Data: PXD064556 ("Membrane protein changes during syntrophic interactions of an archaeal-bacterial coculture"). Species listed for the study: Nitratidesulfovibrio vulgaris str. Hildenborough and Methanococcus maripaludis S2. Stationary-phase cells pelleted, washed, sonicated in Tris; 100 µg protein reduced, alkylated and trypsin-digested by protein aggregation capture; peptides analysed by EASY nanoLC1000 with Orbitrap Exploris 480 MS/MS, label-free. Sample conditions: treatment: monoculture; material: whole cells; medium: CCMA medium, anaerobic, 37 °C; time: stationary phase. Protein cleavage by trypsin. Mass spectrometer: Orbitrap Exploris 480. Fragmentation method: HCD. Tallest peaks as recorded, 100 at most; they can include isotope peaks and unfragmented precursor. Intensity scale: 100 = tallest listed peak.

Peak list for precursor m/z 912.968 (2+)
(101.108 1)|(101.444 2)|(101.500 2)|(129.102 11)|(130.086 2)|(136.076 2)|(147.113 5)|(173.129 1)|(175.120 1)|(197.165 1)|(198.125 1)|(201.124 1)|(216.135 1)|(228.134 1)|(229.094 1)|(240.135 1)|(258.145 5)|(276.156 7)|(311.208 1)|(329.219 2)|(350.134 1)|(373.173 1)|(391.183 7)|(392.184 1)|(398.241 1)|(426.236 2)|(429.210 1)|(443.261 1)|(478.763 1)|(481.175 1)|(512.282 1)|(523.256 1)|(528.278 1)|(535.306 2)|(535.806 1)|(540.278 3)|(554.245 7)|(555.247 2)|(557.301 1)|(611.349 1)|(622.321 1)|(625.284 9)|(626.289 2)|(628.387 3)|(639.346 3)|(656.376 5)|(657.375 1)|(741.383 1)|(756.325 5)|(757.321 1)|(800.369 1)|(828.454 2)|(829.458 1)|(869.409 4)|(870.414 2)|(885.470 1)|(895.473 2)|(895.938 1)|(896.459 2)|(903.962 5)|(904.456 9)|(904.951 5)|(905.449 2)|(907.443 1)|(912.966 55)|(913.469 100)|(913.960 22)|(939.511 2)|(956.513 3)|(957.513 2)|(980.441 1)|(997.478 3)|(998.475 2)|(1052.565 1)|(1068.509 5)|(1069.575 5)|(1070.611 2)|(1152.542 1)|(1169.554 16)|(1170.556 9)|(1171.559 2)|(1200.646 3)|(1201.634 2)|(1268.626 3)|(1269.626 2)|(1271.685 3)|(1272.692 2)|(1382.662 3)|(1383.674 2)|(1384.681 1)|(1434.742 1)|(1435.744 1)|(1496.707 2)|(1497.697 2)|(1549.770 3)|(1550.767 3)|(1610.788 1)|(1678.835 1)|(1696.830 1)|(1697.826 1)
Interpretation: KSLNNVTAQLMAYDEK
Confidence: high, 99%
Calculated monoisotopic mass: 1823.9087 Da
Matched intensity: 85%
Source protein: Large ribosomal subunit protein uL18 (rpl18, Q6LXD4)
Species: Methanococcus maripaludis
Assigned peaks: {"147.113": "y1", "276.156": "y2", "391.183": "y3", "554.245": "y4", "625.284": "y5", "756.325": "y6", "869.409": "y7", "997.478": "y8", "1068.509": "y9", "1169.554": "y10", "1268.626": "y11", "1382.662": "y12", "1496.707": "y13", "1696.830": "y15", "216.135": "b2", "329.219": "b3", "443.261": "b4", "557.301": "b5", "656.376": "b6", "828.454": "b8", "956.513": "b9", "478.763": "b9^2", "535.306": "b10^2", "1200.646": "b11", "1271.685": "b12", "1434.742": "b13", "1549.770": "b14", "1678.835": "b15", "129.102": "y1-H2O", "130.086": "y1-NH3", "258.145": "y2-H2O", "373.173": "y3-H2O", "980.441": "y8-NH3", "1152.542": "y10-NH3", "198.125": "b2-H2O", "311.208": "b3-H2O", "426.236": "b4-NH3", "540.278": "b5-NH3", "639.346": "b6-NH3", "1052.565": "b10-NH3", "101.108": "a1", "903.962": "parent-H2O^2", "904.456": "parent-NH3^2", "912.966": "parent^2", "173.129": "internal SL-CO", "201.124": "internal SL", "228.134": "internal LN", "229.094": "internal NN", "350.134": "internal AYD", "429.210": "internal SLNN", "481.175": "internal MAYD", "136.076": "imm Y", "392.184": "y3 M+1", "535.806": "b10^2 M+1", "555.247": "y4 M+1", "626.289": "y5 M+1", "657.375": "b6 M+1", "829.458": "b8 M+1", "870.414": "y7 M+1", "904.951": "parent-NH3^2 M+1", "905.449": "parent-NH3^2 M+2", "913.469": "parent^2 M+1", "957.513": "b9 M+1", "998.475": "y8 M+1", "1170.556": "y10 M+1", "1171.559": "y10 M+2", "1269.626": "y11 M+1", "1272.692": "b12 M+1", "1383.674": "y12 M+1", "1384.681": "y12 M+2", "1435.744": "b13 M+1", "1550.767": "b14 M+1", "1697.826": "y15 M+1"}